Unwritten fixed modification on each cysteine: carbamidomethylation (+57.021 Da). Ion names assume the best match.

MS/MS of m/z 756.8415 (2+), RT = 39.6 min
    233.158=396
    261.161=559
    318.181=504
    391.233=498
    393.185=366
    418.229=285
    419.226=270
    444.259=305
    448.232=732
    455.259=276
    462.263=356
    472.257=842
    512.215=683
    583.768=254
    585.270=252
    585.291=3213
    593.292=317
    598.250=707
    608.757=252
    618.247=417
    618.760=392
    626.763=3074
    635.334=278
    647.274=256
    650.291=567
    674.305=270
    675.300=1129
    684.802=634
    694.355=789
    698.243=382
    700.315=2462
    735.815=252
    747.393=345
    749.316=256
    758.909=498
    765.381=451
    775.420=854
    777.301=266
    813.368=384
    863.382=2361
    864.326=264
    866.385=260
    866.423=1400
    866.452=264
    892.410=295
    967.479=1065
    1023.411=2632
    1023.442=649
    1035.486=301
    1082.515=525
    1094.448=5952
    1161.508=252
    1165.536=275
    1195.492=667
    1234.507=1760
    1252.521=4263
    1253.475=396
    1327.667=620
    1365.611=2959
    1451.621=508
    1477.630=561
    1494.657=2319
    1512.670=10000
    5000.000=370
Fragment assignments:
1512.670	prec
1094.448	y8
1252.521	y10
585.291	y4
626.763	y10++
1365.611	y11
1023.411	y7
700.315	y5
863.382	y6
1234.507	y10-H2O
472.257	b5-H2O
448.232	y3
598.250	y9++
512.215	y7++
1195.492	y9
650.291	b6
261.161	b2
318.181	b3
391.233	a4
618.247	y10-NH3++
813.368	b7
419.226	b4
674.305	y11-H2O++
Suggested sequence: FLGTACYDHSWR
Est. probability: 0.99
Chemical formula: C68H93N19O19S | Calculated mass: 1511.6616 Da | Error: +4.5 ppm | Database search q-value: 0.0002 | Order taken from the database: S10-R12

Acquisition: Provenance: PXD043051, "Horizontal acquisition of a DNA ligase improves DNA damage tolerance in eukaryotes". The specimen is from Adineta vaga. Recorded for this sample: material: whole animal soluble protein extract. Proteolysis was carried out with trypsin. Tandem mass spectra were obtained on timsTOF Pro.